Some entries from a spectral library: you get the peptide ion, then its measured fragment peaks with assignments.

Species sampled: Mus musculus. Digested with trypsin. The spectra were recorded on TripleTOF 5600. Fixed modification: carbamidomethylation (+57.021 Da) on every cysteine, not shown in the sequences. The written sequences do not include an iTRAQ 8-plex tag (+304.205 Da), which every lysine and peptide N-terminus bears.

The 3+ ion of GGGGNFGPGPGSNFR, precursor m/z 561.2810
103.054	3	?
127.086	4	?
141.096	5	?
143.102	3	?
145.098	4	?
145.110	3	?
147.107	3	?
155.081	8	?
157.097	4	?
158.080	14	?
160.087	100	?
161.112	4	?
162.095	27	?
166.104	8	?
171.107	3	?
172.070	2	internal GGG
172.122	3	?
173.119	4	?
175.120	4	y1
187.099	2	?
188.113	4	?
201.182	12	?
203.128	3	?
203.182	4	?
203.192	3	?
219.193	5	?
221.193	3	?
234.127	2	?
281.135	2	?
305.210	4	tag ion
317.163	6	?
317.202	8	?
321.211	4	?
323.220	3	?
339.173	4	y6^2
362.232	5	b1
363.208	3	?
417.222	2	?
419.207	3	y3-NH3
419.255	5	b2
448.173	5	?
451.318	4	?
457.263	4	?
476.273	5	b3
523.265	4	y4
533.294	7	b4
533.332	2	?
580.284	12	y5
619.340	4	?
647.336	46	b5
651.300	5	?
674.323	2	?
677.337	21	y6
717.332	4	y7-NH3
734.354	19	y7
734.373	4	?
766.410	4	a6
794.396	3	?
794.417	2	b6
831.412	19	y8
832.424	3	?
851.423	7	b7
888.432	6	y9
961.501	3	?
Chance of being right: 99%

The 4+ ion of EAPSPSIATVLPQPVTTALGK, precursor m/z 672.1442
141.097	11	?
143.101	17	?
145.104	18	?
147.107	15	?
160.086	12	?
167.081	14	?
169.133	27	?
185.094	13	?
197.126	14	?
198.130	14	?
201.125	15	?
201.179	39	?
203.183	15	?
205.186	12	?
219.193	34	?
223.199	10	?
226.116	71	?
280.163	21	internal PSI-H2O
298.176	22	internal PSI
305.209	26	tag ion
351.169	11	?
363.199	13	?
381.216	11	?
418.291	21	?
422.244	17	?
423.233	14	?
428.235	16	?
434.240	38	?
434.260	49	b1
451.315	57	y1
452.252	25	?
477.295	10	a2
505.275	35	?
505.296	65	b2
508.338	100	y2
508.369	10	?
547.333	14	?
548.361	10	?
565.334	12	?
588.312	10	?
606.343	18	?
621.410	35	?
621.428	32	y3
661.380	14	a4
677.363	15	?
689.369	64	b4
689.399	19	?
692.475	11	?
855.435	41	b6-H2O
855.469	23	?
856.454	11	?
873.462	56	b6
894.550	30	y6
939.516	13	?
968.542	17	b7-H2O
986.524	22	?
1057.570	11	b8
1090.646	11	?
1090.673	36	y8
1140.602	15	?
1140.608	15	b9-H2O
1140.635	27	?
1239.658	11	?
1352.774	15	b11-H2O
Chance of being right: 99%

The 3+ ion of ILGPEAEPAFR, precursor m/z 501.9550
127.086	14	internal GP-CO
141.100	18	?
143.100	15	?
143.108	10	?
145.104	17	?
147.109	14	?
155.081	18	internal GP
158.093	13	y1-NH3
159.099	7	?
160.088	8	?
169.097	16	internal PA
171.058	10	?
175.118	51	y1
186.122	6	?
190.097	7	?
199.108	25	internal PE-CO
201.182	17	?
212.102	6	?
219.195	11	?
227.102	29	internal PE
284.124	7	internal GPE
298.140	10	internal PEA
304.224	12	?
305.161	21	y2-NH3
305.208	10	?
305.210	27	?
322.189	9	y2
376.197	8	y3-NH3
390.299	20	a1
393.224	12	y3
408.252	8	?
418.294	84	b1
420.237	34	?
434.255	10	?
436.246	14	?
473.249	21	y4-NH3
490.279	100	y4
493.272	32	?
496.254	8	?
531.381	21	b2
533.322	11	?
535.324	9	?
548.294	19	?
567.285	13	?
588.397	47	b3
612.346	15	?
619.321	16	y5
631.317	8	?
631.335	15	?
638.329	22	?
640.347	13	?
649.340	18	?
671.422	20	?
690.342	20	?
690.365	34	y6
741.378	10	?
742.453	20	?
749.346	6	?
749.371	7	?
767.382	13	?
801.396	15	y7-H2O
814.489	7	b5
819.400	18	y7
864.419	9	?
Chance of being right: 99%